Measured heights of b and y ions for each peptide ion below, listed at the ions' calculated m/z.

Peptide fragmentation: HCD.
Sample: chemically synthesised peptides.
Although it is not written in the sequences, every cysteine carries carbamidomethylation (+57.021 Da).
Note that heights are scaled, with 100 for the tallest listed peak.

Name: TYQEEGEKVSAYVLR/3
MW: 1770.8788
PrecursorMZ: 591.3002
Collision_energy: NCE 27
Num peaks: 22
175.119 2 y1
265.118 22 b2
275.671 1 y4(2+)
288.203 3 y2
354.706 1 y6(2+)
387.271 4 y3
393.177 5 b3
468.287 4 y8(2+)
522.219 2 b4
550.335 9 y4
561.319 10 y10(2+)
621.372 8 y5
625.841 16 y11(2+)
690.362 39 y12(2+)
708.404 22 y6
754.391 100 y13(2+)
807.472 8 y7
835.923 11 y14(2+)
837.326 1 b7
935.567 2 y8
965.421 1 b8
1121.631 1 y10

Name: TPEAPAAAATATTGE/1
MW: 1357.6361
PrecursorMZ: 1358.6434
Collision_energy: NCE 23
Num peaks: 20
399.187 6 b4
496.240 3 b5
567.277 13 b6
579.262 4 y6
638.314 35 b7
650.299 6 y7
709.352 60 b8
721.336 10 y8
780.389 74 b9
792.373 15 y9
863.411 23 y10
881.436 57 b10
952.473 91 b11
960.463 100 y11
1031.500 34 y12
1053.521 65 b12
1154.569 53 b13
1160.543 13 y13
1211.590 23 b14
1257.596 6 y14

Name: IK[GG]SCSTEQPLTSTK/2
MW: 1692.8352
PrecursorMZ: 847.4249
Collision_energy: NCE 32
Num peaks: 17
147.113 6 y1
248.160 11 y2
335.193 21 y3
356.229 16 b2
436.240 28 y4
443.261 13 b3
646.377 88 y6
774.436 9 y7
790.883 13 y13(2+)
791.372 7 b6
903.478 5 y8
920.414 5 b7
1004.526 14 y9
1048.473 11 b8
1091.558 21 y10
1251.589 20 y11
1338.621 100 y12

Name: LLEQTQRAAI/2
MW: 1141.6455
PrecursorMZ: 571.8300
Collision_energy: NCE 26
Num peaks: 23
132.102 13 y1
203.139 15 y2
227.175 68 b2
274.176 3 y3
356.218 18 b3
394.225 3 y7(2+)
430.277 16 y4
435.246 16 b7(2+)
458.746 17 y8(2+)
470.764 43 b8(2+)
484.277 8 b4
506.283 41 b9(2+)
515.288 12 y9(2+)
558.336 21 y5
585.324 5 b5
659.383 45 y6
713.383 2 b6
787.442 46 y7
869.484 7 b7
916.485 100 y8
940.521 12 b8
1011.558 13 b9
1029.569 12 y9

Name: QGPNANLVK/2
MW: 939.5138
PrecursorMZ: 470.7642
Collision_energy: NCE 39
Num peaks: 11
147.113 100 y1
186.087 38 b2
246.181 44 y2
283.140 8 b3
359.265 10 y3
378.224 9 y7(2+)
397.183 17 b4
473.308 7 y4
544.345 29 y5
658.388 25 y6
755.441 9 y7

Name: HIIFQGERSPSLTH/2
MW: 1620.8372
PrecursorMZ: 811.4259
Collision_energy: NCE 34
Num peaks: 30
156.077 88 y1
251.150 100 b2
257.124 29 y2
364.234 28 b3
370.208 3 y3
399.217 2 y7(2+)
511.303 7 b4
534.783 2 b9(2+)
554.293 8 y5
626.825 6 b11(2+)
639.361 4 b5
641.325 4 y6
683.367 3 b12(2+)
686.354 5 y12(2+)
696.383 2 b6
733.891 4 b13(2+)
742.896 6 y13(2+)
797.426 7 y7
825.425 2 b7
926.469 3 y8
981.526 4 b8
983.490 20 y9
1068.558 3 b9
1111.549 17 y10
1252.643 3 b11
1258.617 53 y11
1365.727 7 b12
1371.702 94 y12
1466.775 10 b13
1484.786 15 y13

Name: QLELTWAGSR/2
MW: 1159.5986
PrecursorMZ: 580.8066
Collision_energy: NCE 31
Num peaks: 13
175.119 7 y1
242.150 18 b2
262.151 3 y2
288.648 2 y5(2+)
319.172 26 y3
339.172 3 y6(2+)
371.193 15 b3
390.210 43 y4
576.289 73 y5
677.337 100 y6
790.421 55 y7
919.463 91 y8
1032.547 8 y9

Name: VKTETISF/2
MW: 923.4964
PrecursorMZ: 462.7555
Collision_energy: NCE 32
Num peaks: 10
166.086 100 y1
228.171 9 b2
253.118 67 y2
280.158 2 b5(2+)
329.218 3 b3
458.261 3 b4
559.309 8 b5
672.393 6 b6
759.425 3 b7
825.435 4 y7

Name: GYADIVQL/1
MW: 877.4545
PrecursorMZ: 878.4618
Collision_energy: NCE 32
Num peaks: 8
221.092 39 b2
260.160 21 y2
292.129 25 b3
359.229 12 y3
407.156 100 b4
520.240 58 b5
619.309 15 b6
747.367 5 b7

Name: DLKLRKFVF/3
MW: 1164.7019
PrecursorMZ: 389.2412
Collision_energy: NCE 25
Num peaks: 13
166.086 75 y1
229.118 5 b2
265.155 4 y2
377.750 3 b6(2+)
405.255 17 y6(2+)
451.285 18 b7(2+)
469.303 100 y7(2+)
470.297 10 b4
500.819 79 b8(2+)
525.845 19 y8(2+)
754.493 1 b6
809.503 2 y6
901.562 2 b7

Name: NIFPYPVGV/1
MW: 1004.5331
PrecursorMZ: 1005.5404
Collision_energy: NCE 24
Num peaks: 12
228.134 4 b2
371.229 39 y4
375.203 15 b3
472.255 6 b4
534.292 2 y5
631.345 100 y6
635.319 16 b5
732.372 2 b6
778.413 30 y7
831.440 21 b7
888.461 3 b8
891.497 1 y8

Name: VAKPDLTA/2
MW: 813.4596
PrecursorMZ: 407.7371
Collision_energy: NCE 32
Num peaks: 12
171.113 42 b2
191.103 100 y2
256.147 13 b5(2+)
304.187 4 y3
312.689 5 b6(2+)
363.213 7 b7(2+)
511.287 35 b5
516.266 62 y5
624.372 94 b6
644.361 50 y6
715.398 50 y7
725.419 13 b7